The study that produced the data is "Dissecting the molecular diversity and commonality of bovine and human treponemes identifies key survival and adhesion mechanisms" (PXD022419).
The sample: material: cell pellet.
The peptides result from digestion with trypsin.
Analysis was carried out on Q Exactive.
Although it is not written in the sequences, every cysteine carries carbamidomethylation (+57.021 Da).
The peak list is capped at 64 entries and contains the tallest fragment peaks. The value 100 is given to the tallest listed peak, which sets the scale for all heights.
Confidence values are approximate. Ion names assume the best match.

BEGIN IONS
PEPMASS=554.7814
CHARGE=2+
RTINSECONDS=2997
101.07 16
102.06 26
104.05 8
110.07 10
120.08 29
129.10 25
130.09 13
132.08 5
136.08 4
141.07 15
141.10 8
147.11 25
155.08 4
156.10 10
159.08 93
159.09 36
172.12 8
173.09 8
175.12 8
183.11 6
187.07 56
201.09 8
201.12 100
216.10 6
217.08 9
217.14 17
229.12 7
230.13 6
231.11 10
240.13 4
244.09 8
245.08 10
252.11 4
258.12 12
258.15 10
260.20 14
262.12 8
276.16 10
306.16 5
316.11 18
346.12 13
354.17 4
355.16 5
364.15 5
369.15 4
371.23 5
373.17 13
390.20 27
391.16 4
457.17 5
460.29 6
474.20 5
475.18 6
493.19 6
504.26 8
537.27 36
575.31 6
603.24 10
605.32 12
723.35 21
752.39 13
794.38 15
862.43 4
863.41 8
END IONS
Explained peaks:
147.11,y1+
260.20,y2+
504.26,y4+
605.32,y5+
752.39,y6+
229.12,b2+
129.10,y1-H2O+
130.09,y1-NH3+
371.23,y3-H2O+
862.43,y7-H2O+
863.41,y7-NH3+
201.12,a2+
346.12,TDE internal
364.15,FTD internal
493.19,FTDE internal
101.07,Imm-Q
102.06,Imm-E
120.08,Imm-F
Top hit: DIQFTDEIK (secure, 99%)
Modified residues: none; Chemical formula: C49H77N11O18; Error: +3.1 ppm; Share of listed intensity explained: 36%; Bonds covered: 6 of 8; Order taken from the database: D1-I2, D6-E7